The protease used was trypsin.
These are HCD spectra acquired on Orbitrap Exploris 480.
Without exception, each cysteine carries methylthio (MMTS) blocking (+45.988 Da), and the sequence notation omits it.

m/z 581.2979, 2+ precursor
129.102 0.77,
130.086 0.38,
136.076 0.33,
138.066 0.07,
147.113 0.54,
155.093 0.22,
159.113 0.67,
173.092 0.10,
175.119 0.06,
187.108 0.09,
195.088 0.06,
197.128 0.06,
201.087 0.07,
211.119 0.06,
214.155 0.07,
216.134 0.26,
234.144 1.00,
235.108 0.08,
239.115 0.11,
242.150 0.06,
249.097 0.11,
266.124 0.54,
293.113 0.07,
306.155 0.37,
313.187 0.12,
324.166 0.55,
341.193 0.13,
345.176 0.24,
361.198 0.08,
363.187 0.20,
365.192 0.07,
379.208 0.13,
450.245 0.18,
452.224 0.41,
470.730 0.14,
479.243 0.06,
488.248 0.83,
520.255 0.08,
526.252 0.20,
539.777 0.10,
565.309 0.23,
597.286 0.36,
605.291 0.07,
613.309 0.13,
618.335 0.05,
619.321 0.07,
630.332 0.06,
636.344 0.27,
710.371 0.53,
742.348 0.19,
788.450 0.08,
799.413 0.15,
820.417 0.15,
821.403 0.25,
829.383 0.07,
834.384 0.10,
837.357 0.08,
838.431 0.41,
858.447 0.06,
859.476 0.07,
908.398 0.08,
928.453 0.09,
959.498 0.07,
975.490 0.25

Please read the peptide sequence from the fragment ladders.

Taking the precursor at m/z 581.2979 with its charge of 2+, we get a neutral mass of 1160.581 Da.

y series (read from the C-terminus; start 19.018, water plus a proton):
y1 147.113: +128.095 = K
y2 234.144: +87.031 = S
y3 363.187: +129.043 = E
y4 526.252: +163.065 = Y
y5 597.286: +71.034 = A
y6 710.371: +113.085 = L/I
y7 838.431: +128.060 = Q
y8 975.490: +137.059 = H
Spacing between the final y ion and MH+: 186.10 = possibly W, or S + V (order not shown)

The b series is read from the N-terminus and starts from a proton (1.007):
b2 187.108: +186.101 = possibly S + V (order not shown)
b3 324.166: +137.058 = H
b4 452.224: +128.058 = Q
b5 565.309: +113.085 = L/I
b6 636.344: +71.035 = A
b7 799.413: +163.069 = Y
b8 928.453: +129.040 = E
From the final b ion to the full peptide (MH+, water subtracted): 215.12 = possibly K + S (order not shown)

Partial sequence: (186.101 Da)HQLAYESK. Each L may be isoleucine.

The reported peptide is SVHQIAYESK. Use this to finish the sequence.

186.101: SV, 186.100 by calculation
Its calculated mass is 1160.583 Da, and the precursor gives 1160.581.

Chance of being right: 0.99
Peak identities:
y2 234.144
y8++ 488.248
y1-H2O 129.102
a2 159.113
b3 324.166
y1 147.113
internal-HQ 266.124
y6 710.371
y7 838.431
b4 452.224
y1-NH3 130.086
b3-H2O 306.155
y5 597.286
Y immonium 136.076
b6 636.344
y2-H2O 216.134
y8 975.490
y7-NH3 821.403
y3-H2O 345.176
b5 565.309
y4 526.252
y3 363.187
internal-HQIA 450.245
y7-H2O 820.417
b7 799.413
internal-HQI 379.208
internal-QIA 313.187
b8 928.453
b2 187.108
internal-AY 235.108
internal-YE 293.113
b6-NH3 619.321
internal-QI-CO 214.155
internal-VHQ 365.192
internal-QI 242.150
y8-H2O++ 479.243
b6-H2O 618.335